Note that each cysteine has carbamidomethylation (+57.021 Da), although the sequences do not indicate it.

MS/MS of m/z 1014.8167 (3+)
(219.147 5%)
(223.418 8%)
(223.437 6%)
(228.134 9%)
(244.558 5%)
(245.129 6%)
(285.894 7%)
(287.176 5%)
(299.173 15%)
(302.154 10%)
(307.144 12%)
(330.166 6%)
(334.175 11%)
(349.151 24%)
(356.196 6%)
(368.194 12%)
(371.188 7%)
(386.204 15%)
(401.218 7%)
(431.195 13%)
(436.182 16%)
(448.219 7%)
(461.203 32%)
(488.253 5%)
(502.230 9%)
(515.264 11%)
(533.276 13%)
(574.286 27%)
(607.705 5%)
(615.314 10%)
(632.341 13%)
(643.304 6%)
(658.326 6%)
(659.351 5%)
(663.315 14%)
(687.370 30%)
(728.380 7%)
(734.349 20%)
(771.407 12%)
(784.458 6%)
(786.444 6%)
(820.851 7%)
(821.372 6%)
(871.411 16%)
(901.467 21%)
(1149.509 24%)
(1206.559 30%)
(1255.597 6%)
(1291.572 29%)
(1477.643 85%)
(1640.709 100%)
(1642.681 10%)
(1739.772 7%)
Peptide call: ALNSFVIGMLEQVYGEGSFEHAGGIECK
How sure: firm, 99%
Formula: C134H204N34O43S2; Calculated monoisotopic mass: 3041.4263 Da; Error: +0.6 ppm; Backbone bonds with an ion: 14 of 27; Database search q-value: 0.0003; Protein's organism: Nitrososphaera viennensis; Observed mass: 3041.428 Da; Order taken from the database: A1-N3, G8-Q12, G15-E16, G17-E20, G23-I25, C27-K28
Fragment matches:
(219.147 5%) n/a
(223.418 8%) n/a
(223.437 6%) n/a
(228.134 9%) int LN
(244.558 5%) n/a
(245.129 6%) n/a
(285.894 7%) n/a
(287.176 5%) n/a
(299.173 15%) b3
(302.154 10%) int IGM
(307.144 12%) y2
(330.166 6%) n/a
(334.175 11%) int SFV
(349.151 24%) int NSF
(356.196 6%) n/a
(368.194 12%) b4-H2O
(371.188 7%) n/a
(386.204 15%) b4
(401.218 7%) n/a
(431.195 13%) int GMLE
(436.182 16%) y3
(448.219 7%) int NSFV
(461.203 32%) n/a
(488.253 5%) n/a
(502.230 9%) int MLEQ
(515.264 11%) b5-H2O
(533.276 13%) b5
(574.286 27%) n/a
(607.705 5%) n/a
(615.314 10%) b6-NH3
(632.341 13%) b6
(643.304 6%) n/a
(658.326 6%) n/a
(659.351 5%) n/a
(663.315 14%) y6
(687.370 30%) n/a
(728.380 7%) n/a
(734.349 20%) y7
(771.407 12%) n/a
(784.458 6%) n/a
(786.444 6%) n/a
(820.851 7%) y15++
(821.372 6%) n/a
(871.411 16%) y8
(901.467 21%) n/a
(1149.509 24%) y21++
(1206.559 30%) n/a
(1255.597 6%) y23++
(1291.572 29%) y12
(1477.643 85%) y14
(1640.709 100%) y15
(1642.681 10%) n/a
(1739.772 7%) y16

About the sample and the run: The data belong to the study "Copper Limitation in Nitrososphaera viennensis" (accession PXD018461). The sample analysed here came from Nitrososphaera viennensis EN76. Experimental condition: strain: EN76; material: cells; treatment: copper limitation (TETA chelator); time: 13 days; extract: TRIzol protein extract. Protease for the digest: trypsin. The mass spectrometer was Q Exactive Plus. The software merged each recognised isotope cluster into one peak at charge 1.